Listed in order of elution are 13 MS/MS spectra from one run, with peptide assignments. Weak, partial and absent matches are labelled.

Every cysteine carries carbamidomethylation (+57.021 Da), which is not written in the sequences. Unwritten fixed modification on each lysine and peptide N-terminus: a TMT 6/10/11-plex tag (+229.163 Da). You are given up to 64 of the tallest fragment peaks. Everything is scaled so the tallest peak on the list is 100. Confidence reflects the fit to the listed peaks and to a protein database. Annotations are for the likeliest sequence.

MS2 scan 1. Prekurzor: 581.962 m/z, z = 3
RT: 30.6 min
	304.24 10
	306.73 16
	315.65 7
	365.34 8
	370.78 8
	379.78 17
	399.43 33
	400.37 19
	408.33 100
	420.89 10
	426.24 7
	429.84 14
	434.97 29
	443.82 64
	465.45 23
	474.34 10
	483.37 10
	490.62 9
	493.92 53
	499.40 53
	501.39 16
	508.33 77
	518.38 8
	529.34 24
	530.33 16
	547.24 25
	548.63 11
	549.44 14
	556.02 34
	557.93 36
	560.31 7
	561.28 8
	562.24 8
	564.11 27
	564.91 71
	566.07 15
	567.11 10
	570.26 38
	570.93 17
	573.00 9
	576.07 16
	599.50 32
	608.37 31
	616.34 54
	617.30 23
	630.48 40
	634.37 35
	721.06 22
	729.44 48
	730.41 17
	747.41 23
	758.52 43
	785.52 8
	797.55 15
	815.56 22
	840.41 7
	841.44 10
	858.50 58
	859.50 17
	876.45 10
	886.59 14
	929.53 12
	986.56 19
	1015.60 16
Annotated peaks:
y2+ +ER: 304.24
y4+ +NE: 547.24
y5+ +S(-h2o): 616.34
y6+ +L: 729.44
y6++: 365.34
y7+ +E: 858.50
y7++: 429.84
y8+ +A: 929.53
y8++: 465.45
y9+ +G: 986.56
y9++: 493.92
y10++ +Q: 557.93
b3+ +AVT: 501.39
b4+ +E: 630.48
b5+ +Q: 758.52
b6+ +G: 815.56
b7+ +A: 886.59
b7++: 443.82
b8+ +E: 1015.60
b8++: 508.33
b9++ +L: 564.91
b10++ +S(-h2o): 599.50
b12++ +NE: 721.06
b13++ +E: 785.52
y4-H2O+: 529.34
y7-H2O+: 840.41
y7-NH3+: 841.44
y7-H2O++: 420.89
b3-H2O+: 483.37
b6-H2O+: 797.55
b7-H2O++: 434.97
b8-H2O++: 499.40
b9-H2O++: 556.02
p-H2O+++: 576.07
y5+ isotope: 617.30
y6+ isotope: 730.41
y7+ isotope: 859.50
Proposed peptide: AVTEQGAELS(-h2o)NEER - uncertain, 60% / AVTEQGAELSNE(-h2o)ER - outside chance, 20% / AVTEQGAE(-h2o)LSNEER - outside chance, 5%
Same sequence; the site is what is uncertain.
Source protein: 14-3-3 protein theta (YWHAQ, P27348); Precursor neutral mass: 1742.864 Da

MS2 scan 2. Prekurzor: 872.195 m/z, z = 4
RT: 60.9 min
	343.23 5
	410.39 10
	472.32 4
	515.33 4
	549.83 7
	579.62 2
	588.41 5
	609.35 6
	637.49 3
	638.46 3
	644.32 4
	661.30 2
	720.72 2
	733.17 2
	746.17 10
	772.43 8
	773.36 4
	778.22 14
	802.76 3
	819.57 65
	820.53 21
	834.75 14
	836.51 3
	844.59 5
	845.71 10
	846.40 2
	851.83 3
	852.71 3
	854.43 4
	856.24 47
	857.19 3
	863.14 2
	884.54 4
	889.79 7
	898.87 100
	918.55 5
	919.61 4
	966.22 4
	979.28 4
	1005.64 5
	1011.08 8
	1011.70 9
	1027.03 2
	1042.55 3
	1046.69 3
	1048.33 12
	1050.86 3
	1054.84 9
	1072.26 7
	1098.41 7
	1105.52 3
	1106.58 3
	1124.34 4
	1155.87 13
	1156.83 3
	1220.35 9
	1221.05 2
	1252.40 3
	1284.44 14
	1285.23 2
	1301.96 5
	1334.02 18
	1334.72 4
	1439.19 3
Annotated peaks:
y4+: 472.32
y5+ +H: 609.35
y7+ +PL: 819.57
y7++: 410.39
y8+ +V: 918.55
y9+ +Q: 1046.69
y10++ +E: 588.41
y15++: 845.71
y17++ +LQ: 966.22
b12++: 778.22
b13++ +L: 834.75
b14++ +Q: 898.87
b16++ +PQ: 1011.08
b17++ +S: 1054.84
b19++ +SD: 1155.87
b20++ +E: 1220.35
b21++ +Q: 1284.44
b22++ +V: 1334.02
y28+++ or b26+++: 1048.33
y7+ isotope: 820.53
y8+ isotope: 919.61
Proposed peptide: LQQQASGRPPM(ox)DLQPQSSDEQVPLHEAPR via the M+1 peak - favoured, 80%
Precursor neutral mass: 3484.751 Da (M+1 peak)

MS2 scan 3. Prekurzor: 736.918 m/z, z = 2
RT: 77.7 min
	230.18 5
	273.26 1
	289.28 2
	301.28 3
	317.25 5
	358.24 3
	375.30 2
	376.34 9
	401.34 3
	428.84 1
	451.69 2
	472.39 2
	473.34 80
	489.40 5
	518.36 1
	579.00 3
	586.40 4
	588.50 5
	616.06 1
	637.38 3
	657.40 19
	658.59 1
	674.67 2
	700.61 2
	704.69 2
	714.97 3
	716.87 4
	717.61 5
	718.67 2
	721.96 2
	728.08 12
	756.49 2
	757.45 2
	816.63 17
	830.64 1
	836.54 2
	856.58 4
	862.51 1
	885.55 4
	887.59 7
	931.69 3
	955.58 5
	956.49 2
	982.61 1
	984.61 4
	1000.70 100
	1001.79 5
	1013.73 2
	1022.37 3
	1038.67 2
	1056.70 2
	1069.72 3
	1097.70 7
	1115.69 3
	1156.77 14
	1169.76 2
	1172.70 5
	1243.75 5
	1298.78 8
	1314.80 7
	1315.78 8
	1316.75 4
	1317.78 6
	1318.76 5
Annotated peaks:
y4+: 518.36
y9+: 887.59
y10+ +L: 1000.70
y11+ +N(deam): 1115.69
y12+ +G: 1172.70
b1+ +A: 301.28
b2+ +G: 358.24
b3+ +N(deam): 473.34
b4+ +L: 586.40
b7+ +GGG: 757.45
b8+ +V: 856.58
b9+ +V: 955.58
b10+ +T: 1056.70
b11+ +I: 1169.76
b12+ +E: 1298.78
y7-NH3+: 756.49
y10-H2O+: 982.61
y11-H2O+: 1097.70
b10-H2O+: 1038.67
a1+: 273.26
p-H2O++: 728.08
b9+ isotope: 956.49
y10+ isotope: 1001.79
Proposed peptide: AGN(deam)LGGGVVTIER - secure, 99%
Calculated monoisotopic mass: 1471.8197 Da; Intensity explained: 59%; Cleavages seen: 10 of 12; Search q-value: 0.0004; Source protein: Large ribosomal subunit protein eL22 (RPL22, P35268); Precursor neutral mass: 1471.821 Da; Residues whose order the peaks leave open: none

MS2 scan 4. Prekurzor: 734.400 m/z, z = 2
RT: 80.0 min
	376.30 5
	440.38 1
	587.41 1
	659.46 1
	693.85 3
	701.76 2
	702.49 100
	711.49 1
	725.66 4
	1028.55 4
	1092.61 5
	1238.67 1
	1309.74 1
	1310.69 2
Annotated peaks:
y1+ +K: 376.30
y6+: 1028.55
b2+ +PL: 440.38
b3+ +F: 587.41
b7+: 1092.61
p-H2O++: 725.66
Proposed peptide: PLFNM(ox)EDK - probable, 90%
Calculated monoisotopic mass: 1466.7845 Da; Intensity explained: 15%; Cleavages seen: 3 of 7; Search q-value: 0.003; Source protein: Bleomycin hydrolase (BLMH, Q13867); Precursor neutral mass: 1466.785 Da; Residues whose order the peaks leave open: P1-L2, N4-D7

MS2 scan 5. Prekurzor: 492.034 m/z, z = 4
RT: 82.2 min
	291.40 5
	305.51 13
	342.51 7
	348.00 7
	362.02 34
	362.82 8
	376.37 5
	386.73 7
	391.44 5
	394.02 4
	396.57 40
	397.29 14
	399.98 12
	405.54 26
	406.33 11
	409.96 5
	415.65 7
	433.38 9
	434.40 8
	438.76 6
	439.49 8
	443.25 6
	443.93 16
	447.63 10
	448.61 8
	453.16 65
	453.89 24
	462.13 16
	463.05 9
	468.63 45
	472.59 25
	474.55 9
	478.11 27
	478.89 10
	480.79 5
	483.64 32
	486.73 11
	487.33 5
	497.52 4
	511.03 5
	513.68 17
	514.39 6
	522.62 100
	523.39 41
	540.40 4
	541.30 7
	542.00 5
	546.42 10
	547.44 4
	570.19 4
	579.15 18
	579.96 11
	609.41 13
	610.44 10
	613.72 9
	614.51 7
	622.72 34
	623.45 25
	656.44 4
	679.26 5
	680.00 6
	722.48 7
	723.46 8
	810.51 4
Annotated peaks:
y1+ +K: 376.37
y2+ +G: 433.38
y3+ +L: 546.42
y5++ +N(deam)H: 399.98
y7++ +SS: 486.73
y8++ +A: 522.62
y9++ +L: 579.15
y10++ +S: 622.72
y11+++ +L: 453.16
b3+ +HEL: 609.41
b3++: 305.51
b4+ +L: 722.48
b4++: 362.02
b5++ +S: 405.54
b6++ +L: 462.13
b7++ +A: 497.52
y3+ isotope: 547.44
Proposed peptide: HELLSLASSN(deam)HLGK - probable, 90%
Calculated monoisotopic mass: 1964.1097 Da; Intensity explained: 41%; Cleavages seen: 9 of 13; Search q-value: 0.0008; Source protein: Eukaryotic translation initiation factor 3 subunit H (EIF3H, O15372); Precursor neutral mass: 1964.107 Da; Residues whose order the peaks leave open: H1-L3, N10-H11

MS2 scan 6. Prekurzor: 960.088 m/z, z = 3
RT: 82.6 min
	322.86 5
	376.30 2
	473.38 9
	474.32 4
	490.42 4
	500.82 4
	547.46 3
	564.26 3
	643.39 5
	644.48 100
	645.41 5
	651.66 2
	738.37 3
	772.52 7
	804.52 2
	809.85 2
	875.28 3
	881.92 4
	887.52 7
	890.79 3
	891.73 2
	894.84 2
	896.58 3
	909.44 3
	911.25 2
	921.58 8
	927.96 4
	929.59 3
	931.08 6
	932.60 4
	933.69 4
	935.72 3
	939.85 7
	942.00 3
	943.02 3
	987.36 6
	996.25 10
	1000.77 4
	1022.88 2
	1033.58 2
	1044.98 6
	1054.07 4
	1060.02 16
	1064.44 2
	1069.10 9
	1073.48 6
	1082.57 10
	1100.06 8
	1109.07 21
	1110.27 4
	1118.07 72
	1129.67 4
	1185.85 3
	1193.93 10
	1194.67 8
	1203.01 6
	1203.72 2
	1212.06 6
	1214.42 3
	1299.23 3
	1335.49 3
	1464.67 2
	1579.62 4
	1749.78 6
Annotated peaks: no ion series assigned
Proposed peptide: no confident match
Precursor neutral mass: 2877.242 Da

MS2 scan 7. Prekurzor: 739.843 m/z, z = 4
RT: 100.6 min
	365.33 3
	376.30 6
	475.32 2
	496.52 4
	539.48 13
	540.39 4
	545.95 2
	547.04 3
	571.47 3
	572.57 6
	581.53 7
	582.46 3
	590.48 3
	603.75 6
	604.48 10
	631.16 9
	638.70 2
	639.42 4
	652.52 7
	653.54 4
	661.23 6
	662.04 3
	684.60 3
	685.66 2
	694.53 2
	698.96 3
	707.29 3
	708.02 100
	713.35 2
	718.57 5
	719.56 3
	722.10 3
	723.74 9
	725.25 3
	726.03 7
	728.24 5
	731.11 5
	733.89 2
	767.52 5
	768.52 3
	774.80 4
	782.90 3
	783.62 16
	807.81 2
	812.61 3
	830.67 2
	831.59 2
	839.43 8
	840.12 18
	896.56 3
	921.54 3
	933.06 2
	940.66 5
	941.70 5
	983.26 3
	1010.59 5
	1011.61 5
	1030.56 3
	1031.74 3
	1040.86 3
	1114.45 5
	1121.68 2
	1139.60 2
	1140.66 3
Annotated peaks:
y3+ +YHR: 475.32
Proposed peptide: SQHFFDTSVPLM(ox)DDGDDNTLYHR via the M+1 peak - favoured, 65%
Precursor neutral mass: 2955.343 Da (M+1 peak)

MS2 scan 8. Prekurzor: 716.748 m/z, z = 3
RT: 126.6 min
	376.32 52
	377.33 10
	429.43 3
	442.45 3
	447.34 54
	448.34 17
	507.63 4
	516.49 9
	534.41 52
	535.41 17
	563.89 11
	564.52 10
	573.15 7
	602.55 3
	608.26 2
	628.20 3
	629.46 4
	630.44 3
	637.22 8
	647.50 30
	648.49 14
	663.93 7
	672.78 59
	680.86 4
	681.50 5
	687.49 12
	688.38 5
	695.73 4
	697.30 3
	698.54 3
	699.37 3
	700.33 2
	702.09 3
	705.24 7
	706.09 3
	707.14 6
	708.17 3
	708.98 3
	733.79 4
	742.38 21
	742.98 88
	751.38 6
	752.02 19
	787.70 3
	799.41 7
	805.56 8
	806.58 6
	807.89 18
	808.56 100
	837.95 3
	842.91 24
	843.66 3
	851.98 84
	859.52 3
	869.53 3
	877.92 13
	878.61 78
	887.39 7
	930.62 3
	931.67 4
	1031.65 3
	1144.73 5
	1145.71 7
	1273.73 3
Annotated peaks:
y1+ +K: 376.32
y2+ +A: 447.34
y3+ +S: 534.41
y4+ +L: 647.50
y6+ +SA: 805.56
b2+ +VI: 442.45
b8+: 930.62
b9+ +T: 1031.65
b9++: 516.49
b10+ +L: 1144.73
b12++ +QA: 672.78
b15++ +SAL: 807.89
y2-H2O+: 429.43
y4-H2O+: 629.46
b10-H2O++: 563.89
b14-H2O++: 742.38
b17-H2O++: 877.92
a5+: 687.49
b11++ or y11-NH3++: 637.22
y1+ isotope: 377.33
y2+ isotope: 448.34
y3+ isotope: 535.41
y4+ isotope: 648.49
Proposed peptide: VIDGTSGATLQASALSAK - secure, 99%
Calculated monoisotopic mass: 2147.2203 Da; Intensity explained: 44%; Cleavages seen: 9 of 17; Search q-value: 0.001; Source protein: Dual E2 ubiquitin-conjugating enzyme/E3 ubiquitin-protein ligase BIRC6 (BIRC6, Q9NR09); Precursor neutral mass: 2147.222 Da; Residues whose order the peaks leave open: V1-I2, D3-A8, Q11-A12, S13-A14

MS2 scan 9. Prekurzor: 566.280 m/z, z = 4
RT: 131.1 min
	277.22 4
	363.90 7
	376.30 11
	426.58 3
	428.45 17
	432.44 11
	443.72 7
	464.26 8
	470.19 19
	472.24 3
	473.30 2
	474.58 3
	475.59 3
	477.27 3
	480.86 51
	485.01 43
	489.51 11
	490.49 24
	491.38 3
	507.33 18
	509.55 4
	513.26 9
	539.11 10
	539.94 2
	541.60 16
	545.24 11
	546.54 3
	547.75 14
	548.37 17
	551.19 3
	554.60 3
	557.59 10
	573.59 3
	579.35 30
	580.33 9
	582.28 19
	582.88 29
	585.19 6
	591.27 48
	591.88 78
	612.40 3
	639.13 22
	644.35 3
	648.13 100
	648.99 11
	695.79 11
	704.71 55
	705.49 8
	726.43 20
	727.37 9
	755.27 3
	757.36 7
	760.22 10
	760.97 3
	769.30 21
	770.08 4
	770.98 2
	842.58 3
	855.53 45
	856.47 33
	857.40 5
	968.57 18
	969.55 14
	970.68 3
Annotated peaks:
y4+: 477.27
y8++: 490.49
y9++ +N(deam): 547.75
y10++ +S: 591.27
y11++ +L: 648.13
y12++ +L: 704.71
y12+++: 470.19
y13++ +E: 769.30
y13+++: 513.26
b3+ +SDF: 579.35
b4+ +F: 726.43
b5+ +E: 855.53
b5++: 428.45
b6+ +L: 968.57
b6++: 485.01
y10-H2O++: 582.28
y11+++ or b2+: 432.44
b3+ isotope: 580.33
b4+ isotope: 727.37
b6+ isotope: 969.55
Proposed peptide: SDFFELLSN(deam)HHLDSQSR - probable, 95%
Calculated monoisotopic mass: 2261.0916 Da; Intensity explained: 54%; Cleavages seen: 8 of 16; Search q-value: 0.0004; Source protein: Transcription elongation regulator 1 (TCERG1, O14776); Precursor neutral mass: 2261.091 Da; Residues whose order the peaks leave open: S1-F3, H10-D13, S14-R17

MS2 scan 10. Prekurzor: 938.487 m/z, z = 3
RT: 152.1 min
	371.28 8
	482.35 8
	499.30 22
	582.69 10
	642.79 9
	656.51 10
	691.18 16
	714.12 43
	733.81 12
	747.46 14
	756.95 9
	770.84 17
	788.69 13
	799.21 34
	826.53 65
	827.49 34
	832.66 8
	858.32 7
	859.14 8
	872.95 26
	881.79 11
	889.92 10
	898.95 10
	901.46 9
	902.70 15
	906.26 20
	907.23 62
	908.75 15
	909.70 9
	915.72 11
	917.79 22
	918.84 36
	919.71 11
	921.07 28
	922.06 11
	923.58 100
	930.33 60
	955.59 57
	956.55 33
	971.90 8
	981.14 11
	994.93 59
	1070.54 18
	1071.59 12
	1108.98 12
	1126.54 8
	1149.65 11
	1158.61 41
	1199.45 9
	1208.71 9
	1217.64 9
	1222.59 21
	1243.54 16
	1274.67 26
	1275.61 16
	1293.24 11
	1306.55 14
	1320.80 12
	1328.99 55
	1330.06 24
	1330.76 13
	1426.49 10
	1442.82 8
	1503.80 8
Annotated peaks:
y3+ +PVR: 371.28
y4+ +Q: 499.30
y7+ +PTE: 826.53
y8+ +E: 955.59
y9+ +D: 1070.54
y10+ +F: 1217.64
y11+ +G: 1274.67
y21++: 1108.98
y23++ +LR: 1243.54
b11++: 656.51
b12++ +S(fo): 714.12
b13++ +L: 770.84
b14++ +G: 799.21
b16++ +FD: 930.33
b17++ +E: 994.93
b21++: 1222.59
b6-NH3+: 832.66
b16-H2O++: 921.07
y4-NH3+ or b8++: 482.35
y7+ isotope: 827.49
y8+ isotope: 956.55
y9+ isotope: 1071.59
y11+ isotope: 1275.61
Proposed peptide: VLRPPGGGSNFS(fo)LGFDEPTEQPVR - probable, 85% / VLRPPGGGS(fo)NFSLGFDEPTEQPVR - outside chance, 5%
Same sequence; the site is what is uncertain.
Calculated monoisotopic mass: 2812.4347 Da; Intensity explained: 46%; Cleavages seen: 11 of 23; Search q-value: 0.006; Source protein: Jupiter microtubule associated homolog 1 (JPT1, Q9UK76); Precursor neutral mass: 2812.439 Da; Residues whose order the peaks leave open: L2-R3, P4-F11, P18-E20, P22-R24

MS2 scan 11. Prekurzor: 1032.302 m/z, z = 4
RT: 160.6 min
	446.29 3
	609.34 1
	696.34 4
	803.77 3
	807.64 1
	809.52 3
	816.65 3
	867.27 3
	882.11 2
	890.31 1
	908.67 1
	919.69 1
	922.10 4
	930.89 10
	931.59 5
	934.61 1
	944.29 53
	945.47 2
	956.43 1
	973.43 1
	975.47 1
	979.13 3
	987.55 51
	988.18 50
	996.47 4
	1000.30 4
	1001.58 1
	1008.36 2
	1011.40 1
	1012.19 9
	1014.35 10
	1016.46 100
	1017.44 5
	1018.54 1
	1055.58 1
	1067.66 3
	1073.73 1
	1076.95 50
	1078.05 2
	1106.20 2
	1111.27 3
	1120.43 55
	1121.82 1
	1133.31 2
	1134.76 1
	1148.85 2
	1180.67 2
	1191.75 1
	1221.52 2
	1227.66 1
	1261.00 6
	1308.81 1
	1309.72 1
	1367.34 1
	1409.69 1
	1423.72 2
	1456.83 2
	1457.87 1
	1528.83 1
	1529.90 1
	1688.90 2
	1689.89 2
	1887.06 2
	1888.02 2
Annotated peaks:
y4+: 446.29
y6+ +SY: 696.34
y7+ +L: 809.52
y15++: 803.77
y18++ +PPS: 944.29
y21++ +PPA: 1076.95
b14++: 816.65
b15++ +T: 867.27
b17++ +QI: 987.55
b20++ +PPA: 1120.43
b23++ +PPS: 1261.00
y21-H2O++: 1067.66
b20-H2O++: 1111.27
b16++ or b7+: 930.89
Proposed peptide: TAVVQTTPPHDLAATQIPPAPPSPSIQGQSVLSYSPSR via the M+1 peak - probable, 85%
Calculated monoisotopic mass: 4124.1745 Da; Intensity explained: 50%; Cleavages seen: 8 of 37; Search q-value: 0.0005; Source protein: Transmembrane protein 209 (TMEM209, Q96SK2); Precursor neutral mass: 4125.179 Da (M+1 peak); Residues whose order the peaks leave open: T1-A14, Q16-I17, P18-A20, P21-S23, P24-V31, S33-Y34, S35-R38

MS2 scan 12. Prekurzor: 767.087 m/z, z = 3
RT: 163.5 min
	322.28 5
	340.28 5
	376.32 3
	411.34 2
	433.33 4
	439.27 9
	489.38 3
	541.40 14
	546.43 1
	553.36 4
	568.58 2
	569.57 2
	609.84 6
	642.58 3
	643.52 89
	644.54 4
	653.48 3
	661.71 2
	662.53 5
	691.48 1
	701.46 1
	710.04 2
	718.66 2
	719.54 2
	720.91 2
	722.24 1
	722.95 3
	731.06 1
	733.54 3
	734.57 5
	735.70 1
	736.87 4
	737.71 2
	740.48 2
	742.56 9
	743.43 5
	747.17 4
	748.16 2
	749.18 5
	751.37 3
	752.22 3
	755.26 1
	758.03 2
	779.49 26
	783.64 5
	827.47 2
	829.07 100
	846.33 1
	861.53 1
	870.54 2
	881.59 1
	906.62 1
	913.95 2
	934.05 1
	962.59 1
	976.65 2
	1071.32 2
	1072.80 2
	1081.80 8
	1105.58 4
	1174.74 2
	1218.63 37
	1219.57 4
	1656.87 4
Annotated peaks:
y1+ +K: 376.32
y2+ +G: 433.33
y3+ +I: 546.43
y4+ +P: 643.52
y4++: 322.28
y5+ +V: 742.56
y8+ +PQ(deam)L: 1081.80
y8++: 541.40
y10++ +EI: 662.53
b8+: 1105.58
b8++: 553.36
b9+ +I: 1218.63
b9++: 609.84
b11++ +PQ(deam): 722.95
b12++ +L: 779.49
b13+ +V: 1656.87
b13++: 829.07
y10-H2O++: 653.48
y4+ isotope: 644.54
y5+ isotope: 743.43
b9+ isotope: 1219.57
Proposed peptide: ATNESEDEIPQ(deam)LVPIGK - probable, 90%
Calculated monoisotopic mass: 2298.2361 Da; Intensity explained: 77%; Cleavages seen: 9 of 16; Source protein: Ribosomal L1 domain-containing protein 1 (RSL1D1, O76021); Precursor neutral mass: 2298.239 Da; Residues whose order the peaks leave open: A1-D7, P10-Q11

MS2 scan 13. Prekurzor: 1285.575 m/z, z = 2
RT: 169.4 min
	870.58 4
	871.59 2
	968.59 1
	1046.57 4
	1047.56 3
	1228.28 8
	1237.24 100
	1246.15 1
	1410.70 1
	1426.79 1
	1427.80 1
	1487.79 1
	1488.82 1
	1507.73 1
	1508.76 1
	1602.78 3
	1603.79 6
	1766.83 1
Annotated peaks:
y5+: 968.59
b7+: 1046.57
b11+: 1487.79
b12+ +D: 1602.78
y5-H3PO4+: 870.58
y10-H3PO4+: 1426.79
y5-H3PO4+ isotope: 871.59
b7+ isotope: 1047.56
y10-H3PO4+ isotope: 1427.80
Proposed peptide: AEGEWEDQEALDYFS(ph)DK - uncertain, 55%
Precursor neutral mass: 2569.135 Da

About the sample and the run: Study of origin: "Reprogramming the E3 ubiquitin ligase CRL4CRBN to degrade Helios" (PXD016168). The biological source of the sample is Homo sapiens. Sample details: run type: fraction series; strain: Jurkat; material: cells; health: T-cell acute lymphoblastic leukemia cell line; time: 4 hours; tmt channels: vehicle (DMSO) x3, ALV1 1 µM, ALV2 1 µM; fraction: 21. Digestion protease: trypsin. Precursors were fragmented using CID; instrument: Orbitrap Fusion Lumos. MS2 resolution: low (0.5 m/z tolerance).